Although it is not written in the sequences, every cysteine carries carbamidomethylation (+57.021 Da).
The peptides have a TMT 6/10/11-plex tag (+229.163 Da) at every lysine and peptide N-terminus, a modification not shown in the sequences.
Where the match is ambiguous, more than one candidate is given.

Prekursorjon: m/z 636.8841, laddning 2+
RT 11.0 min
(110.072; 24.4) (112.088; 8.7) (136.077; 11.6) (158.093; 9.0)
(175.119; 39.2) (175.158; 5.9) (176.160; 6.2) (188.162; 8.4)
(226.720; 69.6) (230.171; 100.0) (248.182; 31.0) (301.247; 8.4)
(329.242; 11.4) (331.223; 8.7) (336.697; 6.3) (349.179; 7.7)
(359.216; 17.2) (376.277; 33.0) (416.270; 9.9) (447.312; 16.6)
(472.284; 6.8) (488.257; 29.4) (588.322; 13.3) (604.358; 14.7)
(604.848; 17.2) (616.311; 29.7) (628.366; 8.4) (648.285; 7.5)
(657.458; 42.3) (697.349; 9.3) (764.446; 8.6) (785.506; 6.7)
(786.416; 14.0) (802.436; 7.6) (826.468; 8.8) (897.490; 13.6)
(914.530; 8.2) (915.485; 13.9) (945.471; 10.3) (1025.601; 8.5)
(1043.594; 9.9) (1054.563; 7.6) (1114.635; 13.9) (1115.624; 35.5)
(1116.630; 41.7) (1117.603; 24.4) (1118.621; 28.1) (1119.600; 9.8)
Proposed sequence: EEQPLAK - high, 90%
PTMs: only the fixed ones
Chemical formula: C51[13C]8H99N11[15N]2O17
Calculated mass: 1271.7491 Da
Precursor mass error: +3.6 ppm
Cleavages seen: 5 of 6
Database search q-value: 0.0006
Neutral mass: 1271.754 Da
Stretches of unproven order: P4-L5
Peak identities:
(110.072; 24.4)(unassigned) (112.088; 8.7)(unassigned) (136.077; 11.6)(unassigned) (158.093; 9.0)(unassigned)
(175.119; 39.2)(unassigned) (175.158; 5.9)(unassigned) (176.160; 6.2)(unassigned) (188.162; 8.4)(unassigned)
(226.720; 69.6)(unassigned) (230.171; 100.0)(tag ion) (248.182; 31.0)(unassigned) (301.247; 8.4)(unassigned)
(329.242; 11.4)(unassigned) (331.223; 8.7)(a1) (336.697; 6.3)(unassigned) (349.179; 7.7)(unassigned)
(359.216; 17.2)(b1) (376.277; 33.0)(y1) (416.270; 9.9)(unassigned) (447.312; 16.6)(y2)
(472.284; 6.8)(unassigned) (488.257; 29.4)(b2) (588.322; 13.3)(a3) (604.358; 14.7)(unassigned)
(604.848; 17.2)(unassigned) (616.311; 29.7)(b3) (628.366; 8.4)(precursor-NH3++) (648.285; 7.5)(unassigned)
(657.458; 42.3)(y4) (697.349; 9.3)(unassigned) (764.446; 8.6)(unassigned) (785.506; 6.7)(y5)
(786.416; 14.0)(unassigned) (802.436; 7.6)(unassigned) (826.468; 8.8)(b5) (897.490; 13.6)(b6)
(914.530; 8.2)(y6) (915.485; 13.9)(unassigned) (945.471; 10.3)(unassigned) (1025.601; 8.5)(unassigned)
(1043.594; 9.9)(unassigned) (1054.563; 7.6)(unassigned) (1114.635; 13.9)(unassigned) (1115.624; 35.5)(unassigned)
(1116.630; 41.7)(unassigned) (1117.603; 24.4)(unassigned) (1118.621; 28.1)(unassigned) (1119.600; 9.8)(unassigned)

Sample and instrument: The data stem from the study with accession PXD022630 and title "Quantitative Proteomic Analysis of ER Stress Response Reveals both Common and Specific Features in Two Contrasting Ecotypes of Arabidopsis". Organism(s): Arabidopsis thaliana. Sample details: material: whole seedlings. Cleaved with trypsin. The instrument was Q Exactive, and the fragmentation method was HCD.